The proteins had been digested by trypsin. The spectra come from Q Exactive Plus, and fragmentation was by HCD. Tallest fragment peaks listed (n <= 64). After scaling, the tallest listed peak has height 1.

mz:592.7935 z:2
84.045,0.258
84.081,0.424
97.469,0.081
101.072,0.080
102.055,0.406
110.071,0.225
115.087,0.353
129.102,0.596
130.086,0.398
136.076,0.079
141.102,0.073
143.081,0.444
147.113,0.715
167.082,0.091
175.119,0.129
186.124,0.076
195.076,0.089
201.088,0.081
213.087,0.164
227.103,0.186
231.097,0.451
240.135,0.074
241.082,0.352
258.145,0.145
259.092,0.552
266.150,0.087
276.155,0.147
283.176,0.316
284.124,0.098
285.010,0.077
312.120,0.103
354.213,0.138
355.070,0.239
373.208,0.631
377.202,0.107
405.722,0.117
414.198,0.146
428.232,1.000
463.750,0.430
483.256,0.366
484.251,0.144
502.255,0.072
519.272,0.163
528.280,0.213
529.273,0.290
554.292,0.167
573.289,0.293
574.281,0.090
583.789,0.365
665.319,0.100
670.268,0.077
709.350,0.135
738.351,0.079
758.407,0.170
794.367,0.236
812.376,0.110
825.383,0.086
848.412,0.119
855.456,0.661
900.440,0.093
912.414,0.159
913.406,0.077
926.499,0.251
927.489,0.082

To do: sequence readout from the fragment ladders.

At charge 2+, a precursor m/z of 592.7935 gives a neutral mass of 1183.572 Da.

y series read C-terminus first; origin at water plus a proton (19.018):
y1 147.113: +128.095 = K
y2 276.155: +129.042 = E
y3 373.208: +97.053 = P
y4 502.255: +129.047 = E
y5 573.289: +71.034 = A
y6 758.407: +185.118 = K(+57.02)
y7 855.456: +97.049 = P
y8 926.499: +71.043 = A
What is left from the last y ion to MH+: 258.08 = possibly E + E

b series, reading in from the N-terminus, initial value a proton (1.007):
b2 259.092: +258.085 = possibly E + E
b? 812.376: +553.284 = an open gap
How far from the last b ion to MH+ minus water? 354.19 = an open gap

Partial sequence: <258.085>APK(+57.02)AEPEK.

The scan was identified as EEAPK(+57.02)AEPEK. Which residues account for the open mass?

258.085 = EE (calculated 258.085)
The peptide's calculated mass is 1183.572 Da.

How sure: 0.90
Peak identities:
428.232: y7(2+)
147.113: y1
855.456: y7
373.208: y3
129.102: y1-H2O
259.092: b2
231.097: a2
463.750: y8(2+)
84.081: imm K-NH3
102.055: a1
130.086: y1-NH3
483.256: int. EAPK(+57.02)
583.789: precursor-H2O(2+)
241.082: b2-H2O
283.176: int. PK(+57.02)
573.289: y5
84.045: imm E-H2O
926.499: y8
794.367: b7-H2O
227.103: int. EP
758.407: y6
519.272: y9-H2O(2+)
276.155: y2
258.145: y2-H2O
354.213: int. APK(+57.02)
709.350: int. PK(+57.02)AEPE
812.376: b7
312.120: b3-H2O
665.319: b6-H2O
201.088: int. EA
502.255: y4